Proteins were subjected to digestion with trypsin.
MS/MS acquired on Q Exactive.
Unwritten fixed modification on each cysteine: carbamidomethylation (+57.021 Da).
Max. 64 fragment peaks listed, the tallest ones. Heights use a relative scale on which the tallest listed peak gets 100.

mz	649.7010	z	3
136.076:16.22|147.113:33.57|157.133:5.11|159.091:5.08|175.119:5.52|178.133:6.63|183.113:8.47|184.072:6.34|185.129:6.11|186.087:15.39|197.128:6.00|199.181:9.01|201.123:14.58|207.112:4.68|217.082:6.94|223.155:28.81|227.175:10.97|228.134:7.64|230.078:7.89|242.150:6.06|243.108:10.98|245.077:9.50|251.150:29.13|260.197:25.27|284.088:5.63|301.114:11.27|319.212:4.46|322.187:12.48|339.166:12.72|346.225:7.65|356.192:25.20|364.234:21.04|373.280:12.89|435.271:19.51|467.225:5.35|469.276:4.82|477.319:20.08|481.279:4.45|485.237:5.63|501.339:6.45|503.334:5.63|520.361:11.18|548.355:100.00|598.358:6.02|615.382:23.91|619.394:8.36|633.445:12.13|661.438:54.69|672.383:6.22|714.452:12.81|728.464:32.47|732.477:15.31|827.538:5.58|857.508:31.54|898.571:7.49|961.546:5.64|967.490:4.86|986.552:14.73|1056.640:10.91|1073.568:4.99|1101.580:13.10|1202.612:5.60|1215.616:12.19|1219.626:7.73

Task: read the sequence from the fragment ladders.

The precursor appears at m/z 649.7010 with charge 3+; its neutral mass is 1946.081 Da.

In the y series, reading runs from the C-terminus and begins at water plus a proton (19.018):
y1 147.113: +128.095 = K
y2 260.197: +113.084 = L/I
y3 373.280: +113.083 = L/I
y4 501.339: +128.059 = Q
y5 615.382: +114.043 = N
y6 728.464: +113.082 = L/I
y7 857.508: +129.044 = E
y8 986.552: +129.044 = E
y9 1101.580: +115.028 = D
y10 1215.616: +114.036 = N
What remains between the final y ion and the whole peptide (MH+)? 731.47 = a gap (residues unknown)

Start at 1.007 (a proton) and follow the b series from the N-terminus:
b2 251.150: +250.143 = tentatively H + L/I, order unknown
b3 364.234: +113.084 = L/I
b4 477.319: +113.085 = L/I
b5 548.355: +71.036 = A
b6 661.438: +113.083 = L/I
b7 732.477: +71.039 = A
b9 961.546: +229.069 = tentatively D + N, order unknown
b11 1219.626: +258.080 = maybe E + E

What the steps support is <gap 250.143>LLALANDEELNQLLK; they leave the rest open. Leu and Ile weigh the same, so both are written L.

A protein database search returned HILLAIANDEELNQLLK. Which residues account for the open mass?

250.143 = HI (calculated 250.143)
The peptide's calculated mass is 1946.084 Da.

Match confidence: 0.99
Fragment matches: 147.113: y1, 260.197: y2, 373.280: y3, 501.339: y4, 615.382: y5, 728.464: y6, 857.508: y7, 986.552: y8, 1101.580: y9, 1215.616: y10, 251.150: b2, 364.234: b3, 477.319: b4, 548.355: b5, 661.438: b6, 732.477: b7, 961.546: b9, 481.279: b9^2, 1219.626: b11, 598.358: y5-NH3, 346.225: b3-H2O, 1073.568: b10-NH3, 1202.612: b11-NH3, 223.155: a2, 520.361: a5, 633.445: a6, 157.133: int(LA-CO), 185.129: int(LA), 186.087: int(AN), 199.181: int(IL-CO), 217.082: int(DE-CO), 227.175: int(IL), 228.134: int(LN), 230.078: int(ND), 242.150: int(QL), 243.108: int(NQ), 245.077: int(DE), 301.114: int(AND), 356.192: int(LNQ), 469.276: int(LNQL), 485.237: int(ELNQ)